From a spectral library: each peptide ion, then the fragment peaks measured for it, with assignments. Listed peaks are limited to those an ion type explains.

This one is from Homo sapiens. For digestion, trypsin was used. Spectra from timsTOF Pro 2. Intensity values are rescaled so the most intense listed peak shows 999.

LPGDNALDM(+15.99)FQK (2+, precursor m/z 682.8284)
- 1251.563 (999) = y11,
- 1154.515 (137) = y10,
- 1090.505 (107) = b10,
- 797.383 (96) = y6,
- 1233.560 (78) = y11-18,
- 982.472 (67) = y8,
- 868.430 (41) = y7,
- 796.399 (28) = b8,
- 301.114 (25) = int. DNA,
- 1097.481 (20) = y9,
- 552.257 (18) = y4-17
ID confidence: 99%

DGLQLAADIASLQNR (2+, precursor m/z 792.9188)
- 916.474 (999) = y8,
- 1058.553 (760) = y10,
- 987.517 (674) = y9,
- 688.380 (582) = y6,
- 1171.652 (435) = y11,
- 527.282 (406) = b5,
- 784.386 (309) = b8,
- 617.331 (257) = y5,
- 414.205 (248) = b4,
- 897.463 (170) = b9,
- 258.147 (121) = a3,
- 767.371 (118) = b8-17,
- 651.346 (109) = b7-18,
- 669.348 (83) = b7,
- 598.311 (82) = b6,
- 1281.675 (74) = y12-18,
- 801.460 (72) = y7
ID confidence: 99%

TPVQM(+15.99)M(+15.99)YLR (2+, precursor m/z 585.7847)
- 1069.532 (999) = y8,
- 1005.510 (833) = y8-64,
- 809.397 (827) = y6-64,
- 873.392 (755) = y6,
- 908.464 (491) = y7-64,
- 681.335 (399) = y5-64,
- 972.459 (365) = y7,
- 856.358 (168) = y6-17,
- 598.297 (125) = y4,
- 486.729 (106) = y7(2+),
- 288.208 (62) = y2,
- 728.323 (39) = y5-17
ID confidence: 99%

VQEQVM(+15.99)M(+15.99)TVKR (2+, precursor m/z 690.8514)
- 1380.693 (999) = p,
- 1089.572 (175) = y9-64,
- 1281.649 (164) = y10,
- 733.396 (134) = y6-64,
- 1153.573 (127) = y9,
- 797.398 (119) = y6,
- 1024.518 (112) = y8,
- 1264.604 (110) = y10-17,
- 896.477 (92) = y7,
- 357.171 (34) = b3,
- 1136.564 (29) = y9-17,
- 577.287 (26) = y9(2+),
- 485.233 (26) = b4,
- 960.521 (25) = y8-64,
- 586.363 (13) = y5-64,
- 962.391 (13) = b8-17
ID confidence: 99%

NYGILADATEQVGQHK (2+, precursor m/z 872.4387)
- 1743.861 (999) = p,
- 1296.642 (513) = y12,
- 1183.579 (430) = y11,
- 1112.533 (225) = y10,
- 926.470 (204) = y8,
- 825.418 (169) = y7,
- 335.136 (164) = b3,
- 997.507 (155) = y9,
- 448.221 (96) = b4,
- 568.314 (81) = y5,
- 1278.644 (72) = y12-18,
- 278.114 (61) = b2,
- 561.299 (61) = b5,
- 1275.640 (57) = b12,
- 863.437 (52) = p-18(2+),
- 696.373 (48) = y6,
- 1466.771 (47) = y14,
- 1409.728 (42) = y13,
- 533.310 (36) = a5,
- 733.883 (36) = y14(2+),
- 420.227 (36) = a4,
- 747.366 (31) = b7,
- 469.249 (29) = y4,
- 250.122 (28) = a2,
- 284.169 (28) = y2,
- 799.372 (27) = b15(2+),
- 807.424 (26) = y7-18,
- 1030.482 (25) = b10-18,
- 730.352 (24) = b7-17,
- 1165.558 (20) = y11-18,
- 724.878 (18) = y14-18(2+),
- 334.173 (18) = int. YGI,
- 499.252 (17) = y9(2+),
- 902.421 (14) = b9-17
ID confidence: 99%